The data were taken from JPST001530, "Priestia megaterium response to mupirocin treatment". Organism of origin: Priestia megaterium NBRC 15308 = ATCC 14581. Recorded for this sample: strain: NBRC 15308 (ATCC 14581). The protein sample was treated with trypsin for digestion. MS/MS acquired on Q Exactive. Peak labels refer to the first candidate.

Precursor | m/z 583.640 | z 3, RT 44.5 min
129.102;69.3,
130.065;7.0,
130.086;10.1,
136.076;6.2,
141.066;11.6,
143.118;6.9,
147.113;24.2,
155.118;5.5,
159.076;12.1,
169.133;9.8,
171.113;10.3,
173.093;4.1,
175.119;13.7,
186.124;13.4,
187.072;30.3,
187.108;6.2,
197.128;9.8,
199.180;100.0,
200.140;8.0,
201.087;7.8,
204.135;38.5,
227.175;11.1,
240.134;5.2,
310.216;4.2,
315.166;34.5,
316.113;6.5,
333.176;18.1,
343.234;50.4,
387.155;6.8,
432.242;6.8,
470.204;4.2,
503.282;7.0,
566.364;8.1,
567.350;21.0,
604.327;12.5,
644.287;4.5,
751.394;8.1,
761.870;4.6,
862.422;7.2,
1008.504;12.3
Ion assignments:
129.102,y1-18
130.086,y1-17
143.118,int. IG-28
147.113,y1
159.076,int. GE-28
171.113,int. IG
173.093,int. TA
186.124,y2-18
187.072,int. GE
187.108,y2-17
199.180,a2
200.140,int. AK
201.087,int. EA
204.135,y2
227.175,b2
315.166,y3-18
316.113,int. GEE
333.176,y3
432.242,y4
503.282,y5
604.327,y6
751.394,y7
761.870,y14(2+)
862.422,y8-17
1008.504,y9
Proposed sequence: IIGEEAKEQFTAVEGK
Certainty: 99%
Alternative assignments: nothing close
Modifications: none; Theoretical neutral mass: 1747.8992 Da; Matched intensity: 74%; Bonds covered: 9 of 15; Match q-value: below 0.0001; Organism: Priestia megaterium; Precursor neutral mass: 1747.898 Da